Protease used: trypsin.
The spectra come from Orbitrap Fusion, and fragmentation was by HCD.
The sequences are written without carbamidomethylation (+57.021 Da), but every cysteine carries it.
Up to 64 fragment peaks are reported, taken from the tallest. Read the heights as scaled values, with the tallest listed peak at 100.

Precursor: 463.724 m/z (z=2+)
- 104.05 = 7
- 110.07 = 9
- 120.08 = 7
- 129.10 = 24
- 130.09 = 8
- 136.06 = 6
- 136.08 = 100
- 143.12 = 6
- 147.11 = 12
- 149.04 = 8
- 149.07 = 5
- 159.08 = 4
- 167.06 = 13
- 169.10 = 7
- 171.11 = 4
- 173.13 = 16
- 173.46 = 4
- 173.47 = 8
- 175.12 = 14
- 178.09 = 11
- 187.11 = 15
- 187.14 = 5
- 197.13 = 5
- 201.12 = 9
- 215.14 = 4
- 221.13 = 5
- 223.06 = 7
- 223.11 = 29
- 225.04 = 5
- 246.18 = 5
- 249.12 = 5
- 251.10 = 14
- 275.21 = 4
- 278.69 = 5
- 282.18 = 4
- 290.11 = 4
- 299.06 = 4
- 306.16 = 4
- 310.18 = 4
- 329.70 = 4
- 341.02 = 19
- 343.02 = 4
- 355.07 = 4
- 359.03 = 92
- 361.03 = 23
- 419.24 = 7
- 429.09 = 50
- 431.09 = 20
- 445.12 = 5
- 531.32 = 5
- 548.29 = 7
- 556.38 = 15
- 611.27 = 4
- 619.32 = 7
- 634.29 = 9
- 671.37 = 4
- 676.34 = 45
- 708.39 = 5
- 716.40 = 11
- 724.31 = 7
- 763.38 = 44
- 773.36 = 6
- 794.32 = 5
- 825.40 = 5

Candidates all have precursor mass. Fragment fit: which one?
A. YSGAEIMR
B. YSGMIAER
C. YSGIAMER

YSGAEIMR, choice A.

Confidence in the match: confident, 99%
Assigned peaks:
m/z 104.05: imm M
m/z 136.08: imm Y
m/z 175.12: y1+
m/z 223.11: a2+
m/z 251.10: b2+
m/z 290.11: b3-H2O+
m/z 306.16: y2+
m/z 419.24: y3+
m/z 548.29: y4+
m/z 619.32: y5+
m/z 676.34: y6+
m/z 763.38: y7+